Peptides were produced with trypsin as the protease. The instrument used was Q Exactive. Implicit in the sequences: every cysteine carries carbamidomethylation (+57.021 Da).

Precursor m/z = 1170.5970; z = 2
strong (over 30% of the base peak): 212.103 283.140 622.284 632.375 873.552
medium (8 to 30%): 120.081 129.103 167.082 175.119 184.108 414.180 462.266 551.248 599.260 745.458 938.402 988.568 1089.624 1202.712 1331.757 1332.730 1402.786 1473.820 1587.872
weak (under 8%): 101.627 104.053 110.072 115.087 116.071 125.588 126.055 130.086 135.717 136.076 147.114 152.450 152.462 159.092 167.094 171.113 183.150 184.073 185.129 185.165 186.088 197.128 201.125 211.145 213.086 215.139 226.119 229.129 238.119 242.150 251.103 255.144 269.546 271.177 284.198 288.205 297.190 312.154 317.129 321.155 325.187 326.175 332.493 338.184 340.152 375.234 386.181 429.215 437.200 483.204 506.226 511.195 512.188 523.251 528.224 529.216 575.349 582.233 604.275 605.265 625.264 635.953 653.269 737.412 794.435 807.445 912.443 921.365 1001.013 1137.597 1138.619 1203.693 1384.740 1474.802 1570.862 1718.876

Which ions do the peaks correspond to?
y1 +R 175.12, y2 +L 288.21, y3 +S 375.23, y4 +S 462.27, y5 +L 575.35, y6 +G 632.38, y7 +L 745.46, y8 +K 873.55, y9 +D 988.57, y10 +T 1089.62, y11 +I 1202.71, y12 +E 1331.76, y13 +A 1402.79, y14 +A 1473.82, y14(2+) 737.41, y15 +N 1587.87, y15(2+) 794.44, y19(2+) 1001.01, b3 +[Gln->pyro-Glu]-QDL 340.15, b4 +P 437.20, b5 +N 551.25, b6 +A 622.28, b9 +MNA 938.40, y2-NH3 271.18, y15-NH3 1570.86, b6-H2O 604.28, b6-NH3 605.27, b9-NH3 921.37, a3 312.15, a5 523.25, int. LG 171.11, int. LP-CO 183.15, int. PN-CO 184.11, int. NA 186.09, int. IT-H2O 197.13, int. LS 201.13, int. LP 211.15, int. PN 212.10, int. IT 215.14, int. PNA 283.14, int. LGL 284.20, int. NAM 317.13, int. LPN 325.19, int. PNAM 414.18, int. PNAMN 528.22, int. PNAMNA 599.26, imm. M 104.05

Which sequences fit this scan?
#1 [Gln->pyro-Glu]-QDLPNAMNAAEITDKLGLSSLR [99%]

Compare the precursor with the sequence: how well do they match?
Error +0.1 ppm vs. calculated m/z 1170.5968.

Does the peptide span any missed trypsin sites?
Cleavage was missed after K15, for a total of 1.

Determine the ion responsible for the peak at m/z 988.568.
That's y9 at m/z 988.568, in other words the last 9 residues (DKLGLSSLR), charge 1+.